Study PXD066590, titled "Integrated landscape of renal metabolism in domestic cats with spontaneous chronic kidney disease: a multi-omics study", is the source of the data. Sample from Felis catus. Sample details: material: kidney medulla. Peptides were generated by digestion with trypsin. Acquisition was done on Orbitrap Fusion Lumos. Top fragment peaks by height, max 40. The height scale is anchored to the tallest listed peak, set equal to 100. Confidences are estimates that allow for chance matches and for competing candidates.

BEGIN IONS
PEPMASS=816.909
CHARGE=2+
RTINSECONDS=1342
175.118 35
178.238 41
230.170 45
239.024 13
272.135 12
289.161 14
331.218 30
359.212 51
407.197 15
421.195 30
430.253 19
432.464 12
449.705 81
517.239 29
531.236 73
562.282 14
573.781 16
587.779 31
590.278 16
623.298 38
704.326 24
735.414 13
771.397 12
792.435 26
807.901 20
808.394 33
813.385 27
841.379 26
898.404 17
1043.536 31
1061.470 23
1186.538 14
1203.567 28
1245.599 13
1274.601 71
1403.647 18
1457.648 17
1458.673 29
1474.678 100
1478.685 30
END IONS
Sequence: [+229.1629]-EAC[+57.0215]GGHGYLAVNR (99%)
Modified residues: a TMT 6/10/11-plex tag on the N-terminus and carbamidomethylation on C3; Chemical formula: C66[13C]4H110N21[15N]O21S; Explained intensity: 71%; Neutral mass: 1631.803 Da
Matched peaks:
175.118: y1
289.161: y2
735.414: y6
792.435: y7
1043.536: y10
1203.567: y11
1274.601: y12
359.212: b1
430.253: b2
590.278: b3
704.326: b5
841.379: b6
421.195: b6++
898.404: b7
449.705: b7++
1061.470: b8
531.236: b8++
587.779: b9++
623.298: b10++
272.135: y2-NH3
1186.538: y11-NH3
331.218: a1
562.282: a3
813.385: a6
807.901: p-H2O++
808.394: p-NH3++
230.170: cleaved tag